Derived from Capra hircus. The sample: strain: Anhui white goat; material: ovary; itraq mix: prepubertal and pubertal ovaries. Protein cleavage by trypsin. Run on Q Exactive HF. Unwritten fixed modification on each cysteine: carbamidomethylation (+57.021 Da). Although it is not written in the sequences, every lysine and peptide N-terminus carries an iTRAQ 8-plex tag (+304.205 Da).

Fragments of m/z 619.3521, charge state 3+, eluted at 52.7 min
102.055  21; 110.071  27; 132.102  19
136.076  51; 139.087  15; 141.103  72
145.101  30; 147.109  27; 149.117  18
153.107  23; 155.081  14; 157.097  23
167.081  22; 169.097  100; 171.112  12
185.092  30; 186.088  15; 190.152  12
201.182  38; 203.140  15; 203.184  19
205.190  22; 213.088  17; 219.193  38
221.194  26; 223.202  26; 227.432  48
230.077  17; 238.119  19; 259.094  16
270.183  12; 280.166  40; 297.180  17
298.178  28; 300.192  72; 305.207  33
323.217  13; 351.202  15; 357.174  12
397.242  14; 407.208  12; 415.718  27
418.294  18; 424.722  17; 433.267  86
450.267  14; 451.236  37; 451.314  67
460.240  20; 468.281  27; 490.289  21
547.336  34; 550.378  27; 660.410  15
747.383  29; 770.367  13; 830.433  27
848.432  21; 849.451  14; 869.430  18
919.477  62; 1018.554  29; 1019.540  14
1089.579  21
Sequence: QGQETAVAPSLVAPAL
Match probability: 0.99
Formula: C75[13C]7H138N21[15N]O26; Calculated mass: 1855.0358 Da; Mass error: -0.7 ppm; Share of listed intensity explained: 26%; Backbone bonds with an ion: 10 of 15; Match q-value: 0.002; Protein's organism: Capra hircus; Termini: one end was not made by the enzyme
Fragment matches:
b1	433.27
y3	300.19
b6	919.48
b4	747.38
b7	1018.55
int(PSLVA)	468.28
b5-H2O	830.43
b5	848.43
b8	1089.58
imm E	102.06
b2	490.29
y1	132.10
y2	203.14
int(PSLV)	397.24